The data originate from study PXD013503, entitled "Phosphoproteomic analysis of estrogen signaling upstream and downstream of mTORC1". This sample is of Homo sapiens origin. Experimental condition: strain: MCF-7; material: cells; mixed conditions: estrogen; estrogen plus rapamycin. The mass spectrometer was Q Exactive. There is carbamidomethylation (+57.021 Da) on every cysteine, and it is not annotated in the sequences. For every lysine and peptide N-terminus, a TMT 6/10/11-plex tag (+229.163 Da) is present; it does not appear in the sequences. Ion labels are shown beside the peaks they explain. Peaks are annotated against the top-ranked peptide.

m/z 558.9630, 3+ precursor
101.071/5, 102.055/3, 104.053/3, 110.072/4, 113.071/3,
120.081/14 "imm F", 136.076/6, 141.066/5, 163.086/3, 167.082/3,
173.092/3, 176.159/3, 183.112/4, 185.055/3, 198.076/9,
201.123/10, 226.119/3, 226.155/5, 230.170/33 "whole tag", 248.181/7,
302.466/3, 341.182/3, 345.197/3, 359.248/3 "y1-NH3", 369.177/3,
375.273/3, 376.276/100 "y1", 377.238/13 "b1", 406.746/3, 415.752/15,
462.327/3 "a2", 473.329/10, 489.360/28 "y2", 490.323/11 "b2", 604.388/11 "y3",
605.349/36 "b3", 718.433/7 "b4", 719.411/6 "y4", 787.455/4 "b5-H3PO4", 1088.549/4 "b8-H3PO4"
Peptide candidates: {"FIDLS(+79.97)ADDIK": 0.99}
Mods: phosphorylation on S5 | Calculated mass: 1673.8683 Da | Mass error: -0.7 ppm | Matched intensity: 69% | Bonds covered: 8 of 9 | Protein: Synapse differentiation-inducing gene protein 1 (SYNDIG1, Q9H7V2) | Position in protein: 133-142 | Organism: Homo sapiens | Neutral mass: 1673.867 Da